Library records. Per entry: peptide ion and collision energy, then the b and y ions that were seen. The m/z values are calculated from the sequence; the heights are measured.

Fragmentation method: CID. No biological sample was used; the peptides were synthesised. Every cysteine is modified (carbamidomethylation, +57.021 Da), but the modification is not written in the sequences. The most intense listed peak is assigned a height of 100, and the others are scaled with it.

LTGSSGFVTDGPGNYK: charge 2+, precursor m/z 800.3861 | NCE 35
(310.176,8)[y2] (359.193,3)[b4] (424.219,3)[y3] (475.733,1)[y9++]
(503.246,2)[b6] (578.293,19)[y5] (635.315,70)[y6] (650.314,8)[b7]
(664.810,2)[y13++] (693.320,21)[y14++] (743.844,17)[y15++] (749.383,22)[b8]
(750.342,38)[y7] (850.430,7)[b9] (851.389,100)[y8] (950.458,59)[y9]
(965.457,37)[b10] (1022.479,6)[b11] (1097.526,23)[y10] (1154.548,33)[y11]
(1176.553,3)[b13] (1241.580,23)[y12] (1290.596,9)[b14] (1328.612,3)[y13]
(1385.633,14)[y14] (1453.659,5)[b15]

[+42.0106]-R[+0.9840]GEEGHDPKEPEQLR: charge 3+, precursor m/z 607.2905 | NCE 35
(355.149,3)[b6++] (450.251,1)[y7++] (498.777,100)[y8++] (556.291,1)[y9++]
(589.757,2)[b10++] (624.820,4)[y10++] (642.357,8)[y5] (653.331,2)[y11++]
(717.852,1)[y12++] (771.400,5)[y6] (782.374,2)[y13++] (810.884,18)[y14++]
(824.317,26)[b7] (996.547,2)[y8]

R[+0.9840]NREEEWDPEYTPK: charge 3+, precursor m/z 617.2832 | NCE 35
(244.166,4)[y2] (343.664,1)[b5++] (345.213,7)[y3] (367.690,73)[y6++]
(408.186,5)[b6++] (425.203,14)[y7++] (501.225,12)[b7++] (508.277,5)[y4]
(518.243,13)[y8++] (557.279,2)[b4] (558.739,72)[b8++] (582.764,2)[y9++]
(607.265,5)[b9++] (637.319,5)[y5] (671.787,2)[b10++] (686.322,3)[b5]
(734.372,100)[y6] (753.318,5)[b11++] (789.857,2)[y12++] (803.842,6)[b12++]
(815.364,15)[b6] (846.879,2)[y13++] (849.399,28)[y7] (852.368,1)[b13++]
(1001.444,6)[b7] (1035.478,7)[y8] (1116.470,17)[b8] (1164.521,1)[y9]